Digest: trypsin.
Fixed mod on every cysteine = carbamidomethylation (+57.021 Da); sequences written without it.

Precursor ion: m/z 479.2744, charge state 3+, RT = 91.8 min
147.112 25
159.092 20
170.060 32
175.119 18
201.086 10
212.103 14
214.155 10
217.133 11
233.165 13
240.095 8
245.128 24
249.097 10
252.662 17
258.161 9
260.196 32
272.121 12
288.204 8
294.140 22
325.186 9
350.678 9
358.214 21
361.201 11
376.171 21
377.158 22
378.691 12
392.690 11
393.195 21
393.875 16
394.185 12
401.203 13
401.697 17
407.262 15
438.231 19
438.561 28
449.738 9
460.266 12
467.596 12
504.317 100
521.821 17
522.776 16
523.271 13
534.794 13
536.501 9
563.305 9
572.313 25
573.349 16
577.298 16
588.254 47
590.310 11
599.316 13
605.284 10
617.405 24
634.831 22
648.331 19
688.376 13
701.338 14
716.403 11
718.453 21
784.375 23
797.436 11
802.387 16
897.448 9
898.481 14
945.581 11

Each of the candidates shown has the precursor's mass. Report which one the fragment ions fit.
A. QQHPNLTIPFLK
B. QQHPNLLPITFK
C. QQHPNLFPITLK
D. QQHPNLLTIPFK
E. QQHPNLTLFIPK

(A)
b and y ions matched in the spectrum: 11 for A, 6 for B, 7 for C, 8 for D and 9 for E.

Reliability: 99%
Interpreted peaks:
- y1, 147.112
- y2, 260.196
- y3, 407.262
- y4, 504.317
- y4(2+), 252.662
- y5, 617.405
- y6, 718.453
- y8, 945.581
- y9(2+), 521.821
- b3, 394.185
- b5, 605.284
- b2-NH3, 240.095
- b3-H2O, 376.171
- b3-NH3, 377.158
- b5-NH3, 588.254
- b5-H2O(2+), 294.140
- b6-NH3, 701.338
- b6-H2O(2+), 350.678
- b7-NH3, 802.387
- b7-H2O(2+), 401.203
- b7-NH3(2+), 401.697
- internal-PN, 212.103
- internal-PF-CO, 217.133
- internal-PF, 245.128
- internal-PNL, 325.186
- internal-IPF, 358.214